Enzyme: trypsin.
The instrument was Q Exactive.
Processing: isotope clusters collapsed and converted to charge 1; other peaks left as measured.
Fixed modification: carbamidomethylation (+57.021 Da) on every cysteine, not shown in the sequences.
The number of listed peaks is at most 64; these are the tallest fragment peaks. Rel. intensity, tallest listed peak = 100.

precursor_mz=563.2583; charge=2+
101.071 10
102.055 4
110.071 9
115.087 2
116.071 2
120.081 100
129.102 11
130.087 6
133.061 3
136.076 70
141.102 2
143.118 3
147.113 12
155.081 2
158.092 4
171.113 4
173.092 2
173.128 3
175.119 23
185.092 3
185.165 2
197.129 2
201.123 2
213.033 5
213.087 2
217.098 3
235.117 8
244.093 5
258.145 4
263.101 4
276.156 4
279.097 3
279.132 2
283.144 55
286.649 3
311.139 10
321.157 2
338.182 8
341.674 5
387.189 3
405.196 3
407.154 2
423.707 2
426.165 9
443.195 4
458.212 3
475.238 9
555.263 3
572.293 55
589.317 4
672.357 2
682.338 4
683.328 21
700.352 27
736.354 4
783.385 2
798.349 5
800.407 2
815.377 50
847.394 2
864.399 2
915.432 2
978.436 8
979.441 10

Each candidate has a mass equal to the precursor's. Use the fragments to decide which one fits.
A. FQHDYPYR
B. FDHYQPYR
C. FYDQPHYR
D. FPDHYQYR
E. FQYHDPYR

C. Tally of matched b and y ions: 3 for A, 4 for B, 10 for C, 3 for D and 3 for E.

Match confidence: very high
Assigned peaks:
immonium F 120.081
immonium Y 136.076
y4 572.293
a2 283.144
y6 815.377
y5 700.352
y1 175.119
y5-NH3 683.328
b2 311.139
y7 isotope 979.441
immonium Q 101.071
immonium H 110.071
y3 475.238
b3 426.165
y2 338.182
y7 978.436
internal PH 235.117
internal DQ 244.093
y6-NH3 798.349
y1-NH3 158.092
internal YD 279.097
y4-NH3 555.263
y4²⁺ 286.649
y3-NH3 458.212
y2-NH3 321.157
internal YDQ 407.154